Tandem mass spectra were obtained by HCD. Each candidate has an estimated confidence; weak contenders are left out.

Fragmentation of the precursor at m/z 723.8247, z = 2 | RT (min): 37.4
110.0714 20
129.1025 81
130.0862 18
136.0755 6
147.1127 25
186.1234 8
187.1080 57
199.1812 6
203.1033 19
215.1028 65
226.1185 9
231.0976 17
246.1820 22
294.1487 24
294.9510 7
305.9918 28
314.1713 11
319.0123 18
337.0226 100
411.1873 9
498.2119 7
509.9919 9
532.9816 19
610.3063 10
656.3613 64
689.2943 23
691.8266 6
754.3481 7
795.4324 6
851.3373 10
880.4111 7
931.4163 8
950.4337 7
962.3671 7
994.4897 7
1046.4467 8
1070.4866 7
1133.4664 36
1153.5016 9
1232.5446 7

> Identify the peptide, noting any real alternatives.
DVVSDLEHEEM(ox)K
How sure: 0.99
Other candidates: none

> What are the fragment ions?
147.1127 y(1) | 294.1487 y(2) | 689.2943 y(5) | 931.4163 y(7) | 1046.4467 y(8) | 1232.5446 y(10) | 215.1028 b(2) | 314.1713 b(3) | 1153.5016 b(10) | 129.1025 y(1)-H2O | 130.0862 y(1)-NH3 | 187.1080 a(2) | 691.8266 prec-CH4SO++ | 110.0714 imm. H